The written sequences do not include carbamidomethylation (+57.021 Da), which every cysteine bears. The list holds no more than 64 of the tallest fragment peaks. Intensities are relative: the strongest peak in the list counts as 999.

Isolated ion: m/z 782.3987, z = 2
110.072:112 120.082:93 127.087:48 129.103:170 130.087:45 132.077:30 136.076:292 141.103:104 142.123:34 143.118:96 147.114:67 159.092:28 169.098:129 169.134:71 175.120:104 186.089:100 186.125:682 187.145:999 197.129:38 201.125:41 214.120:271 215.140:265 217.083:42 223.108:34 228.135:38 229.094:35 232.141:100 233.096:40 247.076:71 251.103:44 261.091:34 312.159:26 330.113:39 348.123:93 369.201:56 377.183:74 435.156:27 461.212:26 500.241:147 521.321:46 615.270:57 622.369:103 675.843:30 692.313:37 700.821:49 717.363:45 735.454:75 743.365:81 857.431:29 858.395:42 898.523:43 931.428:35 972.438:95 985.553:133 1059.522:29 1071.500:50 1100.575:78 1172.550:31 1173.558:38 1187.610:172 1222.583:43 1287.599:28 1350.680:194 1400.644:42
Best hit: NVYSDSYLTAFRK
Estimated confidence: very strong
Modifications: none
Monoisotopic mass: 1562.7729 Da
Cleavages seen: 9 of 12
Protein match: 5-methyltetrahydrofolate:corrinoid/iron-sulfur protein co-methyltransferase (acsE, Q1PYX7)
Position in protein: 249-261
Measured neutral mass: 1562.783 Da
Peak identities:
120.082: imm. F
129.103: y1-H2O
130.087: y1-NH3
136.076: imm. Y
147.114: y1
186.125: a2
214.120: b2
377.183: b3
521.321: y4
622.369: y5
675.843: y11++
735.454: y6
898.523: y7
985.553: y8
1100.575: y9
1187.610: y10
1350.680: y11
1400.644: b12-NH3

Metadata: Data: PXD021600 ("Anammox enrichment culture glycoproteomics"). Organisms in this study: Candidatus Kuenenia stuttgartensis and Candidatus Brocadia sapporoensis. Bead-beating lysis, TCA precipitation, reduction/alkylation, trypsin digestion, HLB desalting, optional ZIC glycopeptide enrichment or in-gel digestion; nanoLC C18 on Q Exactive Plus, DDA top10 (MS2 17K or 140K resolution). Sample details: material: enrichment culture biomass. Protein cleavage by trypsin. Fragmentation method: HCD.